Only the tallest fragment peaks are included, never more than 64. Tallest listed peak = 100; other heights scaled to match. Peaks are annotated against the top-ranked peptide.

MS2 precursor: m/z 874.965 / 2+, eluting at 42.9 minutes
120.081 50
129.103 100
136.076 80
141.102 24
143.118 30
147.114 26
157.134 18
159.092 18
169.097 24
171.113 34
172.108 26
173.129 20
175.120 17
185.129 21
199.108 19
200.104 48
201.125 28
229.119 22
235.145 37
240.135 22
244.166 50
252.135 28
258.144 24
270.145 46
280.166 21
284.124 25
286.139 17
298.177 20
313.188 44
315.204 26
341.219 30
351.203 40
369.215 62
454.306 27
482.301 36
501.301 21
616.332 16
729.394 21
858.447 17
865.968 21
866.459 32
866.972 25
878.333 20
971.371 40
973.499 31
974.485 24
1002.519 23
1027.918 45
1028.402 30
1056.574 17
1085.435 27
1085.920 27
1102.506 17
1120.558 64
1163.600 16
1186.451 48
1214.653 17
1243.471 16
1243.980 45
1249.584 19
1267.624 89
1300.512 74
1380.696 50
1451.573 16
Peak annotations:
* 147.114 = y1
* 244.166 = y2
* 315.204 = y3
* 501.301 = y5
* 616.332 = y6
* 858.447 = y8
* 973.499 = y9
* 1120.558 = y10
* 1267.624 = y11
* 1380.696 = y12
* 169.097 = b2
* 270.145 = b3
* 369.215 = b4
* 482.301 = b5
* 129.103 = y1-H2O
* 298.177 = y3-NH3
* 252.135 = b3-H2O
* 351.203 = b4-H2O
* 141.102 = a2
* 341.219 = a4
* 454.306 = a5
* 865.968 = p-H2O 2+
* 866.459 = p-NH3 2+
* 240.135 = int SVA-H2O
* 258.144 = int SVA
* 120.081 = F immonium
Sequences that fit:
- APTVIFFDEIDSVAPK: 0.99
Mods: none
Formula: C82H125N17O25
Calculated mass: 1747.9033 Da
Share of listed intensity explained: 47%
From protein: CDC48 cell division cycle protein family member (MMP0176, Q6M0U2)
Residues: 600-615
Taxon: Methanococcus maripaludis
Order taken from the database: A1-P2, E9-I10, S12-V13

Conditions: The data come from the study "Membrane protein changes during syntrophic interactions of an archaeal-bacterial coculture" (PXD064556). Species in the dataset: Nitratidesulfovibrio vulgaris str. Hildenborough and Methanococcus maripaludis S2. Sample details: treatment: monoculture; material: whole cells; medium: CCMA medium, anaerobic, 37 °C; time: stationary phase. Protease used: trypsin. For these measurements the instrument was Orbitrap Exploris 480 and fragmentation was done by HCD.